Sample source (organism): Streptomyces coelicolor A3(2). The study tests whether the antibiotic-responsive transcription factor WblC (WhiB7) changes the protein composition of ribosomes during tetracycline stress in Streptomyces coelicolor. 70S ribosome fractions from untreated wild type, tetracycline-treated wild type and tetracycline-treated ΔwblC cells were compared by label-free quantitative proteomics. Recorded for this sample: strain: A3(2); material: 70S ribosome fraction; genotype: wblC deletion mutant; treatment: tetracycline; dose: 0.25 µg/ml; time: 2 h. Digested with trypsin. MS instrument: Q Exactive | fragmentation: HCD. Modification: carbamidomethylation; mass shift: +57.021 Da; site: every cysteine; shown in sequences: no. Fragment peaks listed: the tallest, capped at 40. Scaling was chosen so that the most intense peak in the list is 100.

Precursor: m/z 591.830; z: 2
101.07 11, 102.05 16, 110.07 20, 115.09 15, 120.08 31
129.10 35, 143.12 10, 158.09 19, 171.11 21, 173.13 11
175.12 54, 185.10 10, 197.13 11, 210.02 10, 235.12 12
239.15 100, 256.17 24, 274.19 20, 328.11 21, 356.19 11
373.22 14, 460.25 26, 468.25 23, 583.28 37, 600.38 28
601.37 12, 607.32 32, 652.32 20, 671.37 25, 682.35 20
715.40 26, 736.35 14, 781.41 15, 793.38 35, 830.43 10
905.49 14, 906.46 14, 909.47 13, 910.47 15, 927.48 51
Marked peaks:
m/z 101.07: immonium Q
m/z 158.09: y1-NH3
m/z 175.12: y1
m/z 239.15: b2-NH3
m/z 256.17: b2
m/z 274.19: y2
m/z 328.11: int PDD
m/z 468.25: b4
m/z 583.28: b5
m/z 600.38: y5
m/z 682.35: b6
m/z 715.40: y6
m/z 781.41: b7
m/z 830.43: y7
m/z 909.47: b8
m/z 927.48: y8
Match: VRPDDVVQVR (0.99)
Chemical formula: C50H87N17O16 | Monoisotopic mass: 1181.6517 Da | Intensity explained: 52% | Bond coverage: 8 of 9 | Source protein: Small ribosomal subunit protein uS4 (rpsD, Q9KXP5) | Location: 133-142